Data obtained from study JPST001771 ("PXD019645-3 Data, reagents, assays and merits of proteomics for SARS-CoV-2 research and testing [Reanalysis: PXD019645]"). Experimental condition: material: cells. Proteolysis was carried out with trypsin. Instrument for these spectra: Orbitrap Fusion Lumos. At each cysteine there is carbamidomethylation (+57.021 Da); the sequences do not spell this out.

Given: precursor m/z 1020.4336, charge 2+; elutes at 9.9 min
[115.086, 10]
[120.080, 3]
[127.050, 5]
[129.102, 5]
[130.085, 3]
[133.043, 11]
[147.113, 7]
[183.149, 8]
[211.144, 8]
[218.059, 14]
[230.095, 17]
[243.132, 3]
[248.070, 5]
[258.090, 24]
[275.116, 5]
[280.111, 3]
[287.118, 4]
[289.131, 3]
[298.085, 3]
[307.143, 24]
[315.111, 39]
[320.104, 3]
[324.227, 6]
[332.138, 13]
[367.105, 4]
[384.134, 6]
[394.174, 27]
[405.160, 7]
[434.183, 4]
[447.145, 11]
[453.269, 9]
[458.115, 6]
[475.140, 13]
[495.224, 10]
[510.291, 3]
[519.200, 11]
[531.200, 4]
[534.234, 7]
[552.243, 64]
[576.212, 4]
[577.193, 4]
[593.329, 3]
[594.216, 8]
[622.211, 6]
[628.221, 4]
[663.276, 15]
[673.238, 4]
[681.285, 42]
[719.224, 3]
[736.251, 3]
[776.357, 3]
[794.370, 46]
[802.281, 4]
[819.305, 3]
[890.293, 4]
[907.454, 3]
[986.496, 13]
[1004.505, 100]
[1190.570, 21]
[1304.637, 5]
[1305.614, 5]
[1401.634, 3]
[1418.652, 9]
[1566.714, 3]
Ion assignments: 147.113 = y1+ +K; 307.143 = y2+ +C; 394.174 = y3+ +S; 495.224 = y4+ +T; 552.243 = y5+ +G; 681.285 = y6+ +E; 794.370 = y7+ +L; 907.454 = y8+ +I; 1004.505 = y9+ +P; 1190.570 = y11+ +GE; 1418.652 = y13+ +NN; 218.059 = b2+ +CG; 315.111 = b3+ +P; 475.140 = b4+ +C; 622.211 = b5+ +F; 736.251 = b6+ +N; 129.102 = y1-H2O+; 130.085 = y1-NH3+; 289.131 = y2-H2O+; 534.234 = y5-H2O+; 663.276 = y6-H2O+; 776.357 = y7-H2O+; 986.496 = y9-H2O+; 1401.634 = y13-NH3+; 719.224 = b6-NH3+; 890.293 = b8-NH3+; 133.043 = a1+; 287.118 = a3+; 447.145 = a4+; 594.216 = a5+; 183.149 = PI-CO internal; 211.144 = PI internal; 230.095 = PC-CO internal; 243.132 = LE internal; 248.070 = SC internal; 258.090 = PC internal; 324.227 = PIL internal; 405.160 = PCF internal; 453.269 = EPIL internal; 510.291 = PILEG internal; 519.200 = PCFN internal; 120.080 = imm(F)
Best candidate: CGPCFNNGEPILEGTSCK (very strong)
Molecular formula: C83H130N24O30S3
Precursor error: -1.0 ppm
Explained intensity: 86%
Backbone bonds with an ion: 15 of 17
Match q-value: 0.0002
Precursor neutral mass: 2038.853 Da
Stretches of unproven order: C1-G2, G8-E9